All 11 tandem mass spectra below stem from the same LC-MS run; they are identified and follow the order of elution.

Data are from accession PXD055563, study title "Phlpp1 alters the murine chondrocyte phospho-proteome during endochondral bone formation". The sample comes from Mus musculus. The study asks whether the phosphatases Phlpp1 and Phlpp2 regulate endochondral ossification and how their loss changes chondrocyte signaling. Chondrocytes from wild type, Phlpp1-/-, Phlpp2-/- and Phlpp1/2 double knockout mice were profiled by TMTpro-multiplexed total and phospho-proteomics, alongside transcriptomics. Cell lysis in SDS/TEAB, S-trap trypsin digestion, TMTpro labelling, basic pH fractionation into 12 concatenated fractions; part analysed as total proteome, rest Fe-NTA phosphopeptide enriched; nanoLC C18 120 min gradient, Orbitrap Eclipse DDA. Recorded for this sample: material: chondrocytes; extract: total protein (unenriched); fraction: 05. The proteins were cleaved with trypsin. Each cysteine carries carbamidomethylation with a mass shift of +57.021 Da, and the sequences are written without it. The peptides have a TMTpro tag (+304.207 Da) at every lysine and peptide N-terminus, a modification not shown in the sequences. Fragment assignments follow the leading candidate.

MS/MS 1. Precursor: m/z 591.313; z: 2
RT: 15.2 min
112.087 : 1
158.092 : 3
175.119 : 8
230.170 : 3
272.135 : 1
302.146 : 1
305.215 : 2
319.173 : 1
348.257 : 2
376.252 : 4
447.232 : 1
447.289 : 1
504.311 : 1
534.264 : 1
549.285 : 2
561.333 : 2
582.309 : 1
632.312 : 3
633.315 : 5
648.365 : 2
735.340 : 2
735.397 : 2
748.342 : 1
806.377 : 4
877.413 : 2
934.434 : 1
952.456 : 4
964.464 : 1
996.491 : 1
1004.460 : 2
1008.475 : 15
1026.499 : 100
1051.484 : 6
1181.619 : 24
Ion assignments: y1+ (175.12), y3+ (319.17), y4+ (447.23), y5+ (534.26), y8+ (735.34), y9+ (806.38), b1+ (376.25), b2+ (447.29), b3+ (504.31), b4+ (561.33), b5+ (648.37), b6+ (735.40), y1-NH3+ (158.09), y3-NH3+ (302.15), a1+ (348.26), precursor-H2O++ (582.31), precursor+ (1181.62), R-NH3 immonium (112.09), cleaved tag (305.22)
Leading candidate: AAGGSSQGSR
Confidence in the match: 0.99
Elemental formula: C40[13C]7H81N15[15N]2O18; Theoretical neutral mass: 1180.6121 Da; Taxon: Mus musculus

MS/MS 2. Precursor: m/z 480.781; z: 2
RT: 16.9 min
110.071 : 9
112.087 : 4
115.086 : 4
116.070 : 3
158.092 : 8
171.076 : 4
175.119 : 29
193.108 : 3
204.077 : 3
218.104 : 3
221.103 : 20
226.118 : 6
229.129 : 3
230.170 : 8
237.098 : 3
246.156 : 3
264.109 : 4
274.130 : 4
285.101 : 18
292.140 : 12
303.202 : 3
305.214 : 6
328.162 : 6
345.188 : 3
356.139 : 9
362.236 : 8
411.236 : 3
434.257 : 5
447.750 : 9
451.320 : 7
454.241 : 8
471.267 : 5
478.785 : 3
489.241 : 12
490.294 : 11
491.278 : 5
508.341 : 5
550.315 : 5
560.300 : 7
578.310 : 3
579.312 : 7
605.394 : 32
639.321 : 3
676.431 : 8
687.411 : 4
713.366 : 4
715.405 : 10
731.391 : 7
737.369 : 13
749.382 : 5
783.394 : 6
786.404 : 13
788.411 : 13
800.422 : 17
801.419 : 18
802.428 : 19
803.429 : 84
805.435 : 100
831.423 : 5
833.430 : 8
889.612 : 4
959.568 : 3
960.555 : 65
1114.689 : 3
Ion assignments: y1+ (175.12), y2+ (246.16), y5+ (471.27), b1+ (362.24), b2+ (490.29), b5+ (715.41), y1-NH3+ (158.09), y2-NH3+ (229.13), y5-NH3+ (454.24), a5+ (687.41), precursor+ (960.56), R-NH3 immonium (112.09), cleaved tag (305.21)
Leading candidate: GQGAPAR
Confidence in the match: 0.85
Elemental formula: C34[13C]7H70N12[15N]2O12; Theoretical neutral mass: 959.5473 Da; Taxon: Mus musculus

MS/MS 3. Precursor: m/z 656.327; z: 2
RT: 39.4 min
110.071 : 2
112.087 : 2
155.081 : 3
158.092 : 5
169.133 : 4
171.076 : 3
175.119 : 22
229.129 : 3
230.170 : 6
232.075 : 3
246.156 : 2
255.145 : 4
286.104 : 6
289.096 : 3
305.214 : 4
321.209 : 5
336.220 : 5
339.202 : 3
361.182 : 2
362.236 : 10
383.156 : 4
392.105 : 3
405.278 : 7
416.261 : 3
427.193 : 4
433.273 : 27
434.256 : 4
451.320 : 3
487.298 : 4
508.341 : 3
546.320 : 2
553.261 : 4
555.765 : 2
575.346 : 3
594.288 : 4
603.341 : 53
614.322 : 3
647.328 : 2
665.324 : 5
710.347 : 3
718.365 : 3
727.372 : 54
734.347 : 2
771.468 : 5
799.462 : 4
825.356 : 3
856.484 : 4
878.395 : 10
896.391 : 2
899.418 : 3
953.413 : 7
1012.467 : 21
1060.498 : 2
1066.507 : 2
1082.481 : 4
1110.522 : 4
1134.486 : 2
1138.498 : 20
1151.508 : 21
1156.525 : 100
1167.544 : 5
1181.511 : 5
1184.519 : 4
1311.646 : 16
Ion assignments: y1+ (175.12), y2+ (246.16), y4+ (416.26), y5+ (487.30), y6+ (647.33), y7+ (718.37), y8+ (878.40), b1+ (434.26), b2+ (594.29), b3+ (665.32), b4+ (825.36), b5+ (896.39), b6+ (953.41), y1-NH3+ (158.09), y2-NH3+ (229.13), precursor+ (1311.65), R-NH3 immonium (112.09), cleaved tag (305.21)
Leading candidate: ECACAGLAR
Confidence in the match: 0.90
Elemental formula: C46[13C]7H91N15[15N]2O17S2; Theoretical neutral mass: 1310.6396 Da; Taxon: Mus musculus

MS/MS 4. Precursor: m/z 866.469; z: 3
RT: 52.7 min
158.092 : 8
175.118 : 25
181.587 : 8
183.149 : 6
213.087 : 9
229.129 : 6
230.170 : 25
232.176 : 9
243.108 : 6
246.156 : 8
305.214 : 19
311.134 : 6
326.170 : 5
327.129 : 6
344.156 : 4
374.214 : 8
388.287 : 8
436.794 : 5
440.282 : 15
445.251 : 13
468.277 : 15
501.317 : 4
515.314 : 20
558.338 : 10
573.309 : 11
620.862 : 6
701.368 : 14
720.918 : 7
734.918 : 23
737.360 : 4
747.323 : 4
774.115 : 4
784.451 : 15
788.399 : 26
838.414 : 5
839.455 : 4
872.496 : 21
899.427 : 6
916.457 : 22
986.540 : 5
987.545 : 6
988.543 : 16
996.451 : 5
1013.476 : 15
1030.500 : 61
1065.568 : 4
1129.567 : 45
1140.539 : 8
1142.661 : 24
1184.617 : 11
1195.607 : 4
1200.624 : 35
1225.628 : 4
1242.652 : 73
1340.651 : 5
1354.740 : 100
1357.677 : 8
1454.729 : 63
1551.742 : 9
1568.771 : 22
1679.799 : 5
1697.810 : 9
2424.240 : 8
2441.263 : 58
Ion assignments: y1+ (175.12), y2+ (246.16), y3+ (374.21), y4+ (445.25), y5+ (573.31), y6+ (701.37), y7+ (788.40), y8+ (916.46), y9+ (1030.50), y10+ (1129.57), y11+ (1242.65), y12+ (1357.68), y13+ (1454.73), y14+ (1568.77), y15+ (1697.81), y16++ (1065.57), b1+ (468.28), b3++ (515.31), b5++ (620.86), b7++ (734.92), b8++ (784.45), y1-NH3+ (158.09), y2-NH3+ (229.13), y8-NH3+ (899.43), y9-NH3+ (1013.48), y11-NH3+ (1225.63), y12-NH3+ (1340.65), y14-NH3+ (1551.74), y15-H2O+ (1679.80), a1+ (440.28), PD internal (213.09), NQ internal (243.11), PDI internal (326.17), NPD internal (327.13), QSQ internal (344.16), cleaved tag (305.21)
Leading candidate: YKENPDIVNQSQQAQAR
Confidence in the match: 0.99
Elemental formula: C99[13C]14H183N29[15N]4O36; Theoretical neutral mass: 2596.3855 Da; Taxon: Mus musculus

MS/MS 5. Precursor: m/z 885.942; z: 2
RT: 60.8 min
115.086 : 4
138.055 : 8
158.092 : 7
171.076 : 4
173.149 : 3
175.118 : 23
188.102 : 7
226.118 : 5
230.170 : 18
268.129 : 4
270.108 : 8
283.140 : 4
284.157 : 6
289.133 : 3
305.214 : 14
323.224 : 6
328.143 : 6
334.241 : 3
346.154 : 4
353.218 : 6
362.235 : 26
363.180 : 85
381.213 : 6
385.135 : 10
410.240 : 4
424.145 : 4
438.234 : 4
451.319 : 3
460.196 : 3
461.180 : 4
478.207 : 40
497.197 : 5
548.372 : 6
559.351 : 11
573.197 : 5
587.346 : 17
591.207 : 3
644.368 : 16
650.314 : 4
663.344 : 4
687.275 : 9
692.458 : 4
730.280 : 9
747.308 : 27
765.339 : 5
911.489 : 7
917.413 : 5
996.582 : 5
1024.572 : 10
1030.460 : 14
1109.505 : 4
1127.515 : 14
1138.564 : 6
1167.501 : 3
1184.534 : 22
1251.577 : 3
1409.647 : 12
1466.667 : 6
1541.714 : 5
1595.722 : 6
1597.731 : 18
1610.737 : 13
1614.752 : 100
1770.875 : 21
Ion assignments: y1+ (175.12), y3+ (363.18), y4+ (478.21), y7+ (747.31), y9+ (917.41), y10+ (1030.46), y11+ (1127.52), y12+ (1184.53), y14+ (1409.65), b1+ (362.24), b3+ (587.35), b4+ (644.37), b7+ (911.49), b8+ (1024.57), y1-NH3+ (158.09), y2-NH3+ (289.13), y3-NH3+ (346.15), y4-H2O+ (460.20), y4-NH3+ (461.18), y7-NH3+ (730.28), y11-H2O+ (1109.51), y12-NH3+ (1167.50), a1+ (334.24), a3+ (559.35), a8+ (996.58), precursor+ (1770.88), P(ox)G internal (171.08), PQ internal (226.12), GPP(ox) internal (268.13), PGD internal (270.11), PQG internal (283.14), PP(ox)GL internal (381.21), PGDD internal (385.14), P(ox)GLPG internal (438.23), PGDDGM internal (573.20), cleaved tag (305.21)
Leading candidate: GPQGPP(ox)GLPGDDGMR
Confidence in the match: 0.99
Elemental formula: C68[13C]7H120N20[15N]2O25S; Theoretical neutral mass: 1769.8691 Da; Taxon: Mus musculus

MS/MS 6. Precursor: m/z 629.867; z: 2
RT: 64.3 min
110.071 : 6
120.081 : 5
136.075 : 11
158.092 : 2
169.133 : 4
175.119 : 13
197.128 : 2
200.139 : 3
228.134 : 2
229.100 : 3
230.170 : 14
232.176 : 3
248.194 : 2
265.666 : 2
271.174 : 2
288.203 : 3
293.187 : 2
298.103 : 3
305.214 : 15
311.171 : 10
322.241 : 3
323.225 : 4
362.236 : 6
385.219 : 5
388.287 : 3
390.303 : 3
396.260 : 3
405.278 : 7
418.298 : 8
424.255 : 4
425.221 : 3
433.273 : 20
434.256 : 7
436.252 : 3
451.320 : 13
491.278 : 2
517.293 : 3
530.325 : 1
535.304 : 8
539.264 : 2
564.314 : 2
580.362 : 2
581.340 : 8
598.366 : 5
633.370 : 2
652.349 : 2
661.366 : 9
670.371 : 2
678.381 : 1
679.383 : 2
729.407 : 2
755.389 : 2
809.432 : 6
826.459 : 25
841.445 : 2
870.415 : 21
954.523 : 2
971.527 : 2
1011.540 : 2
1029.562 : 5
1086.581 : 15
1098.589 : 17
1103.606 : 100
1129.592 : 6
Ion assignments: y1+ (175.12), y2+ (288.20), y5+ (598.37), y6+ (729.41), y7+ (826.46), b1+ (433.27), b2+ (530.33), b3+ (661.37), b6+ (971.53), y1-NH3+ (158.09), y2-NH3+ (271.17), y3-NH3+ (385.22), y5-NH3+ (581.34), y7-NH3+ (809.43), a1+ (405.28), a3+ (633.37), PVN internal (311.17), PVNI internal (424.26), PMPV internal (425.22), PMPVN internal (539.26), PMPVNI internal (652.35), cleaved tag (305.21)
Leading candidate: QPMPVNIR
Confidence in the match: 0.99
Elemental formula: C49[13C]7H96N14[15N]2O14S; Theoretical neutral mass: 1257.7188 Da; Taxon: Mus musculus

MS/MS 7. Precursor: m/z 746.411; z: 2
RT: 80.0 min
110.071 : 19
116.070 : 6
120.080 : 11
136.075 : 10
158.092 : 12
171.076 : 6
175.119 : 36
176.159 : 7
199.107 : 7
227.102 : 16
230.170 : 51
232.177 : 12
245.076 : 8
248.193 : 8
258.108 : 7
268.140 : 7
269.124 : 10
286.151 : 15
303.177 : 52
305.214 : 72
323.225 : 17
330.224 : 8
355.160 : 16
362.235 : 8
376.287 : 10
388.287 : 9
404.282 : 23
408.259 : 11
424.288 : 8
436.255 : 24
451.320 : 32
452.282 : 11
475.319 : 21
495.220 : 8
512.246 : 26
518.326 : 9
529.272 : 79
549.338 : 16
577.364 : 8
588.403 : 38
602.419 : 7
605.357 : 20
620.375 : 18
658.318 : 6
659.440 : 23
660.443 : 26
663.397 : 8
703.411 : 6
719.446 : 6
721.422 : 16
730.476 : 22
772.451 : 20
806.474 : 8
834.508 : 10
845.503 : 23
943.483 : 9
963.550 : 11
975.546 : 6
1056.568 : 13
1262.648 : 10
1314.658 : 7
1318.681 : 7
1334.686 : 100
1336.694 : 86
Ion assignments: y1+ (175.12), y2+ (303.18), y4+ (529.27), y5+ (658.32), y8+ (943.48), y9+ (1056.57), b1+ (436.26), b2+ (549.34), b3+ (620.38), b4+ (721.42), b5+ (834.51), b6+ (963.55), y1-NH3+ (158.09), y2-NH3+ (286.15), y4-NH3+ (512.25), b4-H2O+ (703.41), a1+ (408.26), PEQ internal (355.16), cleaved tag (305.21)
Leading candidate: MLATLEPEQR
Confidence in the match: 0.99
Elemental formula: C58[13C]7H111N15[15N]2O20S; Theoretical neutral mass: 1490.8088 Da; Taxon: Mus musculus

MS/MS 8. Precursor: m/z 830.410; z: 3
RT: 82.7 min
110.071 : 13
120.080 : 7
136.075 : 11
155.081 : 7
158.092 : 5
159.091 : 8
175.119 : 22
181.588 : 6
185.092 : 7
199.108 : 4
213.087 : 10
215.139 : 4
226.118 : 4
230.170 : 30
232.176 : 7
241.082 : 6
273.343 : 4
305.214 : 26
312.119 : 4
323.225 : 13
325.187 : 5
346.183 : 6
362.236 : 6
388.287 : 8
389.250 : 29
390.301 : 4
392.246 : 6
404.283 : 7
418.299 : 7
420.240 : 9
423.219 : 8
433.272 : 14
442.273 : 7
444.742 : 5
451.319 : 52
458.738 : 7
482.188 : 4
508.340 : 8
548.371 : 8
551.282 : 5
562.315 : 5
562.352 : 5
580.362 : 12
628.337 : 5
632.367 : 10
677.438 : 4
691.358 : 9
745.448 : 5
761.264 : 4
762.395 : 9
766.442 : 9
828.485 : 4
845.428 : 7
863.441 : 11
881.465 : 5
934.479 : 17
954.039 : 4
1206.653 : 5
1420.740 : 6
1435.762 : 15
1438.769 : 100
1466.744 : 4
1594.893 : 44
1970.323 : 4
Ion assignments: y1+ (451.32), y2+ (580.36), y3+ (766.44), y4+ (881.47), b1+ (433.27), b2+ (562.32), b3+ (691.36), b4+ (762.40), b5+ (863.44), b6+ (934.48), y2-H2O+ (562.35), b5-H2O+ (845.43), W immonium (159.09), cleaved tag (305.21)
Leading candidate: QEEATALEEDSTDWEK
Confidence in the match: 0.99
Elemental formula: C94[13C]14H167N21[15N]4O41; Theoretical neutral mass: 2488.2102 Da; Taxon: Mus musculus

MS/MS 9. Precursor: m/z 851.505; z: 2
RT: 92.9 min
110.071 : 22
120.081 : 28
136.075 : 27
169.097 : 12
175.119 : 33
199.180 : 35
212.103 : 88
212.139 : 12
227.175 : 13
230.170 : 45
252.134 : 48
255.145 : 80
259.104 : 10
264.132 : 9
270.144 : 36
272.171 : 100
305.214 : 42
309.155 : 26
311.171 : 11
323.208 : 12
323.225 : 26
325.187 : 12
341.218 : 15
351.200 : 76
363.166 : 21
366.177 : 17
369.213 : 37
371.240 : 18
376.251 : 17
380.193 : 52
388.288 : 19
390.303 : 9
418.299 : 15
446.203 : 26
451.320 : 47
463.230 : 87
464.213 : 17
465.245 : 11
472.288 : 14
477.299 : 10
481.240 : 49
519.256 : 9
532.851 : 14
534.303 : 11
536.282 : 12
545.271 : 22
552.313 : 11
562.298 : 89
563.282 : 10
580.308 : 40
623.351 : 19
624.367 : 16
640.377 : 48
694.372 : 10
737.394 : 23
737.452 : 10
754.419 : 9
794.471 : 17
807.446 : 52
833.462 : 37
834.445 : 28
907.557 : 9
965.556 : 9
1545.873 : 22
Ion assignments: y1+ (451.32), y6+ (965.56), b1+ (376.25), b2+ (477.30), b3+ (624.37), b4+ (737.45), b5+ (794.47), b6+ (907.56), F immonium (120.08), cleaved tag (305.21)
Leading candidate: ATFLGLTNEK
Confidence in the match: 0.90
Elemental formula: C65[13C]14H130N14[15N]4O22; Theoretical neutral mass: 1700.9958 Da; Taxon: Mus musculus

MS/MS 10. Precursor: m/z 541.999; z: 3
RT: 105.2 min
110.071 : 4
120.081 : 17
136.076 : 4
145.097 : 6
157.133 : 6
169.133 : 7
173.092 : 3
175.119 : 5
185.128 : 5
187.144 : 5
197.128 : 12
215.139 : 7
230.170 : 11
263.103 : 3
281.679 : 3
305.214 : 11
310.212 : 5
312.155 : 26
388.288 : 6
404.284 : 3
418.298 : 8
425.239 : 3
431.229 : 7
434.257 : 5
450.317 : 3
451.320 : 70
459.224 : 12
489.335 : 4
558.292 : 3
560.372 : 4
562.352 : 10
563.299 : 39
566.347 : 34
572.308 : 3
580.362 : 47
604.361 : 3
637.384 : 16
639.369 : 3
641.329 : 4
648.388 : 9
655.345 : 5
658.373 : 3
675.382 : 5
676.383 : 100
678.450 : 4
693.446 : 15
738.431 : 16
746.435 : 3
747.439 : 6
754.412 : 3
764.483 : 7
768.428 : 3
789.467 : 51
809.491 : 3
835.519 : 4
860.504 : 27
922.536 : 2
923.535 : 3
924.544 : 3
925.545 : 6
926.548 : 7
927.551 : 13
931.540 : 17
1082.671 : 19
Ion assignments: y1+ (451.32), y2+ (580.36), y3+ (693.45), y4+ (764.48), y5+ (835.52), b1+ (434.26), b2+ (563.30), b3+ (676.38), b4+ (789.47), b5+ (860.50), b6+ (931.54), y2-H2O+ (562.35), y2-H2O++ (281.68), b3-H2O+ (658.37), a3+ (648.39), LA-CO internal (157.13), LA internal (185.13), cleaved tag (305.21)
Leading candidate: EEILAALEK
Confidence in the match: 0.99
Elemental formula: C61[13C]14H128N12[15N]4O22; Theoretical neutral mass: 1622.9740 Da; Taxon: Mus musculus

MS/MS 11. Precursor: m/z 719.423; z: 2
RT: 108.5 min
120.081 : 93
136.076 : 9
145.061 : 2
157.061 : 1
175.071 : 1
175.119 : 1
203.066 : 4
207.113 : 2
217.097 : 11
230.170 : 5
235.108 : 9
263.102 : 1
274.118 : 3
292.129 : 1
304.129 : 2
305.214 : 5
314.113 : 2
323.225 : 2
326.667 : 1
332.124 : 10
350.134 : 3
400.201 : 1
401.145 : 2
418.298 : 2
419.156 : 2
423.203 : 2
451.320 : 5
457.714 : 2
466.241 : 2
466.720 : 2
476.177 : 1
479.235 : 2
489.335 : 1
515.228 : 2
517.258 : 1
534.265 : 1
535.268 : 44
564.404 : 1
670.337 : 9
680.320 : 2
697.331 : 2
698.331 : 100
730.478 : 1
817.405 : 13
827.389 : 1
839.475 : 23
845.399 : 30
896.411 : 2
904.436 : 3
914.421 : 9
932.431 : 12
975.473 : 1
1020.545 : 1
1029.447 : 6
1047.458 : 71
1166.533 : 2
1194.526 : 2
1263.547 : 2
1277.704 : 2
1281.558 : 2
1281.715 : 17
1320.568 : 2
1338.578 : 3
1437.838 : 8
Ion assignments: y1+ (175.12), y4+ (466.24), y9+ (1020.55), b1+ (418.30), b2+ (489.34), b4+ (730.48), precursor+ (1437.84), Y immonium (136.08), cleaved tag (305.21)
Leading candidate: LAQLLEGYAR
Confidence in the match: 0.90
Elemental formula: C59[13C]7H109N15[15N]2O18; Theoretical neutral mass: 1436.8312 Da; Taxon: Mus musculus